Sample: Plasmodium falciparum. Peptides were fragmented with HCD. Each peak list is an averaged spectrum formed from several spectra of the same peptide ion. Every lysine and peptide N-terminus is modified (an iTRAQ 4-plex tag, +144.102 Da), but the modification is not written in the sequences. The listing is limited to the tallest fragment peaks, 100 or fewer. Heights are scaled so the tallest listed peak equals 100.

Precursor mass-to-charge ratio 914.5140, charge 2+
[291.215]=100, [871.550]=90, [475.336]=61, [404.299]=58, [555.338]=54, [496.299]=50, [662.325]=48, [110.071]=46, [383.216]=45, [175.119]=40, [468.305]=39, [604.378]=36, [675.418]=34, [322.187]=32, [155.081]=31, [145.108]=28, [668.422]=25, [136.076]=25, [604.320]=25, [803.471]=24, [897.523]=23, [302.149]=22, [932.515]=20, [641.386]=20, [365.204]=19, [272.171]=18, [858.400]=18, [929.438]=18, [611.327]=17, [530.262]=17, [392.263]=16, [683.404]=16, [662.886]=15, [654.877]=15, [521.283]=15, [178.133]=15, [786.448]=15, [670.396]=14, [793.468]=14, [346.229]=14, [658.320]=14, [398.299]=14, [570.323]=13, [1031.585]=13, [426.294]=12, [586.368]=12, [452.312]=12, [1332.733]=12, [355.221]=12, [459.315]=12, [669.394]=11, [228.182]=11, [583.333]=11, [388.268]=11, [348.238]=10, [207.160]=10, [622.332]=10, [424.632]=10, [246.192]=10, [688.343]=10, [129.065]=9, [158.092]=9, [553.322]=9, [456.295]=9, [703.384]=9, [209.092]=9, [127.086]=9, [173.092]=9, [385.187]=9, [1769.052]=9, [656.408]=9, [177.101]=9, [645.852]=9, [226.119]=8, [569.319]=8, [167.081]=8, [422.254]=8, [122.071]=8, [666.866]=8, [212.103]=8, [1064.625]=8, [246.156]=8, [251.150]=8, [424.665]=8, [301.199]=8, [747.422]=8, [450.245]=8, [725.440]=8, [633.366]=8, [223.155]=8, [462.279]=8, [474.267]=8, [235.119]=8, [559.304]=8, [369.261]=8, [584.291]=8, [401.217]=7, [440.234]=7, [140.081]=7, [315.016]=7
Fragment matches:
y(1) 291.215
y(2) 404.299
y(3) 475.336
y(4) 604.378
y(5) 675.418
y(6) 803.471
y(7) 932.515
y(8) 1031.585
y(11) 1332.733
y(11)++ 666.866
b(1) 246.156
b(2) 383.216
b(3) 496.299
y(4)-H2O 586.368
y(6)-NH3 786.448
b(2)-H2O 365.204
b(10)-NH3++ 604.320
a(2) 355.221
a(3) 468.305
int(PGF) 302.149
int(PGFV) 401.217
int(PGFVE) 530.262
int(PGFVEQ) 658.320
immonium H 110.071
whole tag 145.108
Candidate peptides:
1. THLPGFVEQAEALK (prob. 99%)
Modifications: only the fixed ones | Chemical formula: C78[13C]6H134N20[15N]2O23 | Theoretical neutral mass: 1827.0134 Da | Share of listed intensity explained: 40% | Order not shown by the fragments: P4-F6